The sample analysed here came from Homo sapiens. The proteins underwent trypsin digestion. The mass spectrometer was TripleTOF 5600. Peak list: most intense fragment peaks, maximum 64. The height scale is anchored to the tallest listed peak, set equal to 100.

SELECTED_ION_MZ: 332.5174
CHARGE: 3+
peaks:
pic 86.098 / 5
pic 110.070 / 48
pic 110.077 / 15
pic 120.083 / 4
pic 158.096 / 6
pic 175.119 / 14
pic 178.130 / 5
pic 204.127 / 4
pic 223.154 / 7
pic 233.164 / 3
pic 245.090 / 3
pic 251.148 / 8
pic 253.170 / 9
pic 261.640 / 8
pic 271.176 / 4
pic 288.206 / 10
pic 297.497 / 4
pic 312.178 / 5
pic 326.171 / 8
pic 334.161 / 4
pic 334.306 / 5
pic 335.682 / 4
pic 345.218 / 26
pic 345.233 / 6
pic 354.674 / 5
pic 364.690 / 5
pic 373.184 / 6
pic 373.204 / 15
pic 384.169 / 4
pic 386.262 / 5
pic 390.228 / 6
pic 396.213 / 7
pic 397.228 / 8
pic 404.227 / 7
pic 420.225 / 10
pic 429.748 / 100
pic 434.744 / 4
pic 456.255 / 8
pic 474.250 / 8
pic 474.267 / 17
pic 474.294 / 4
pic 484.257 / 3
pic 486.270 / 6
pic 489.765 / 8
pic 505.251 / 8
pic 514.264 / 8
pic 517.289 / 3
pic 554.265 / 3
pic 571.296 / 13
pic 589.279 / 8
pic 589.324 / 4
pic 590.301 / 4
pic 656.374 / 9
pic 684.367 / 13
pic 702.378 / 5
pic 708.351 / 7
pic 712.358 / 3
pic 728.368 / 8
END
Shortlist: {"HLRDEGLR": 0.99}
Modified residues: none
Chemical formula: C41H70N16O13
Precursor error: -0.5 ppm
Intensity explained: 60%
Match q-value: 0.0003
Protein's organism: Homo sapiens
Precursor neutral mass: 994.530 Da
Order not fixed by the main ion series: none
Identified fragments:
429.748 y7(2+)
110.070 imm H
345.218 y3
474.267 y4
373.204 y6(2+)
175.119 y1
288.206 y2
326.171 b5(2+)
505.251 b4-17
728.368 y6-17
251.148 b2
261.640 b4(2+)
456.255 y4-18
514.264 internal-LRDE
708.351 b6
223.154 a2
390.228 b3-17
354.674 b6(2+)
86.098 imm L/I
364.690 y6-17(2+)
271.176 y2-17
204.127 b3(2+)